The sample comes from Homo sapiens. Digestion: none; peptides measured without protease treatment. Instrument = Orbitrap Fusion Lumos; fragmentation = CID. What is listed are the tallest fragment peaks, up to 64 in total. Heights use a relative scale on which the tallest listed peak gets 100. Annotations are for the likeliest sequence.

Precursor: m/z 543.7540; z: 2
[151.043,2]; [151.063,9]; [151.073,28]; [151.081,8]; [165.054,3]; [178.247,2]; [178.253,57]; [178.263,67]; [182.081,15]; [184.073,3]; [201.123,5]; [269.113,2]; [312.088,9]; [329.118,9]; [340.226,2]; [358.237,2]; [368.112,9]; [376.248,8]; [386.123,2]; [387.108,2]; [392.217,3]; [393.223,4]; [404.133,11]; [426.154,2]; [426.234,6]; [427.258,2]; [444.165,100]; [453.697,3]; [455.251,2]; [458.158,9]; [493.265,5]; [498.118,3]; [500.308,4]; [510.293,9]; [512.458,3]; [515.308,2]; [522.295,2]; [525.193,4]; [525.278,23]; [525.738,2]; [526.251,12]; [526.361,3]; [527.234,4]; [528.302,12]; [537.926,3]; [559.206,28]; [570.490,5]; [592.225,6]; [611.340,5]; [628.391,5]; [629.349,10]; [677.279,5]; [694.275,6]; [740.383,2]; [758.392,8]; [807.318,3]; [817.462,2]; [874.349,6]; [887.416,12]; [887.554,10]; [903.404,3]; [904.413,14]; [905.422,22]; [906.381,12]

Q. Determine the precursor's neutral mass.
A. Neutral mass: 1085.493 Da; formula: (m/z − 1.00728) × 2.

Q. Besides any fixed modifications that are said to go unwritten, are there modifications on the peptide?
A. Yes, the peptide has oxidation on M8.

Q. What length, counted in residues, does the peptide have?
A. Residue count: 9.

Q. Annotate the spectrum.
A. {"y_1+": 182.081, "y_2+": 329.118, "y_3+": 458.158, "a_5+": 500.308, "b_5-H2O+": 510.293, "b_5+": 528.302, "y_4+": 559.206, "b_6-H2O+": 611.340, "b_6+": 629.349, "b_7-H2O+": 740.383, "b_7+": 758.392, "y_7+": 874.349, "b_8-H2O+": 887.416, "b_8+": 905.422}

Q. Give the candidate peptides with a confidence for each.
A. IVDSLTEM(ox)Y
Chance of being right: 99%
Probable co-eluting peptide: PSEYDTPLY/2 at m/z 542.75, with y_3+ 392.217, y_4+ 493.265, b_5+ 592.225, b_8+ 903.404